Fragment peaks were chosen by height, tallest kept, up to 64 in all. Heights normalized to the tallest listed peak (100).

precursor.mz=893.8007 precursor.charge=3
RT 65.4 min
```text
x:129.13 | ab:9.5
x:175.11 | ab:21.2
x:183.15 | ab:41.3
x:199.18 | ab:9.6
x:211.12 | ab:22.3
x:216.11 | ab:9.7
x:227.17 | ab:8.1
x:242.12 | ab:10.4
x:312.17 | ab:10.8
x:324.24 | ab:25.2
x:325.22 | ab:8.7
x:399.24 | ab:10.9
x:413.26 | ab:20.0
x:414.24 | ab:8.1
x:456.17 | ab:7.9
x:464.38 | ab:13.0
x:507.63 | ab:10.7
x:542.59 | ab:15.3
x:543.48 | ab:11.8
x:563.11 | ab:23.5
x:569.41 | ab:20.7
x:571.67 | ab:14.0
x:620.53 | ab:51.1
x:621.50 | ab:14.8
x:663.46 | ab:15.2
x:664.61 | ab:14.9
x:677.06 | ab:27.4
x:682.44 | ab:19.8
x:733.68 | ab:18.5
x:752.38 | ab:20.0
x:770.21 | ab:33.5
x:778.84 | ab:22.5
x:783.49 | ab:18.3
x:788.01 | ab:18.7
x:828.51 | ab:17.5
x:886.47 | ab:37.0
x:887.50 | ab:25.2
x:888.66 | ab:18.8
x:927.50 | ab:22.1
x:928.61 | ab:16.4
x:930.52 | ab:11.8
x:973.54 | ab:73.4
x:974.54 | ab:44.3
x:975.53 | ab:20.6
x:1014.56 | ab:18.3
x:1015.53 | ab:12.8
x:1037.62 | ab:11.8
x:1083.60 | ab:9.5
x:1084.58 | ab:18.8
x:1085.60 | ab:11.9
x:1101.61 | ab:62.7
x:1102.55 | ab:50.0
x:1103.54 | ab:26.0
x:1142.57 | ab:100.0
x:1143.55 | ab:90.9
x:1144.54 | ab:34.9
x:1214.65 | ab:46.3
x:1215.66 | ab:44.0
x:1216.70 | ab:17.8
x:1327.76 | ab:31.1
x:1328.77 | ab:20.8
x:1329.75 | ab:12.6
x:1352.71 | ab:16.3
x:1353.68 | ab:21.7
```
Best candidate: RLEGIENDSQPILLQSCTGLVTHR
Match probability: 99%
PTMs: none; Molecular formula: C113H191N35O38S; Calculated mass: 2678.3810 Da; Precursor mass error: -0.3 ppm; Intensity explained: 64%; Backbone bonds with an ion: 17 of 23; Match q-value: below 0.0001; Organism: Mus musculus; Measured neutral mass: 2678.380 Da; Order not fixed by the main ion series: R1-E3, E6-D8, G19-V21
Annotation: 129.13 -> a1+ | 175.11 -> y1+ | 312.17 -> y2+ | 399.24 -> b3+ | 413.26 -> y3+ | 456.17 -> b4+ | 464.38 -> b8++ | 569.41 -> b5+ | 620.53 -> b11++ | 677.06 -> b12++ | 682.44 -> y6+ | 733.68 -> b13++ | 783.49 -> y7+ | 886.47 -> y8+ | 887.50 -> y8+ iso1 | 927.50 -> b8+ | 928.61 -> b8+ iso1 | 973.54 -> y9+ | 974.54 -> y9+ iso1 | 1014.56 -> b9+ | 1015.53 -> b9+ iso1 | 1083.60 -> y10-H2O+ | 1084.58 -> b20++ or y10-NH3+ | 1101.61 -> y10+ | 1102.55 -> y10+ iso1 | 1142.57 -> b10+ | 1143.55 -> b10+ iso1 | 1214.65 -> y11+ | 1215.66 -> y11+ iso1 | 1327.76 -> y12+ | 1328.77 -> y12+ iso1 | 1352.71 -> b12+

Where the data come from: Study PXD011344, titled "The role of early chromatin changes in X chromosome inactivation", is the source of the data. Sample species: Mus musculus. Sample details: strain: TX1072 female embryonic stem cell line or derived clone; material: embryonic stem cell nuclear extract; extract: anti-FLAG immunoprecipitation, on-bead digest. Protease used: trypsin. Fragmentation by HCD; spectra measured on Orbitrap Fusion. MS2 resolution: low (0.5 m/z tolerance).